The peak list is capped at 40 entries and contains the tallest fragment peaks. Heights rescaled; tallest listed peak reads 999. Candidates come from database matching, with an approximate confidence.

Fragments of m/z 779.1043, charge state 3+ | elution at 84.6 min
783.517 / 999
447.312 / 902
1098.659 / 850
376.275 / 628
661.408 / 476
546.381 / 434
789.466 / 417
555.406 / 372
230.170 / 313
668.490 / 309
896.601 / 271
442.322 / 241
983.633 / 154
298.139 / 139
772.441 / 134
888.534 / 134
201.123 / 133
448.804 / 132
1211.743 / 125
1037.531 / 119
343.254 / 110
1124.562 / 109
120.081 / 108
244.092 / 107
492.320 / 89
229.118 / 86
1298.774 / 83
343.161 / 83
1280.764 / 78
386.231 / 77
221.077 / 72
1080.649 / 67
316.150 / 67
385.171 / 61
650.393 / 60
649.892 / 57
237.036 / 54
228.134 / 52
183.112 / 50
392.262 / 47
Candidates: {"[TMT6plex]-LVLLDLSDISC[Methylthio]VQDVAK[TMT6plex]": "confident"}
Chemical formula: C97[13C]8H181N21[15N]2O31S2
Theoretical neutral mass: 2334.2944 Da
Explained intensity: 93%
Neutral mass: 2334.291 Da
Residues whose order the peaks leave open: none
Peak identities: 183.11 [internal LS-18], 201.12 [internal LS], 228.13 [internal VQ], 229.12 [internal LD], 230.17 [tag ion], 237.04 [internal SC[Methylthio]], 244.09 [internal QD], 298.14 [internal DLS-18], 316.15 [internal DLS], 343.16 [internal VQD], 343.25 [b1], 376.28 [y1], 386.23 [y5-18(2+)], 442.32 [b2], 447.31 [y2], 546.38 [y3], 555.41 [b3], 661.41 [y4], 668.49 [b4], 772.44 [y5-17], 783.52 [b5], 789.47 [y5], 888.53 [y6], 896.60 [b6], 983.63 [b7], 1037.53 [y7], 1080.65 [b8-18], 1098.66 [b8], 1124.56 [y8], 1211.74 [b9], 1280.76 [b10-18], 1298.77 [b10]

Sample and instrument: Sample: Mus musculus. Experimental condition: strain: C57BL/6J; material: quadriceps muscle; extract: TiO2 phosphopeptide enrichment (acetyl-lysine flow-through); sex: female; mixed groups: young, aged, aged + Corylin, pooled reference. Proteins were digested with trypsin. Which instrument? Orbitrap Fusion Lumos.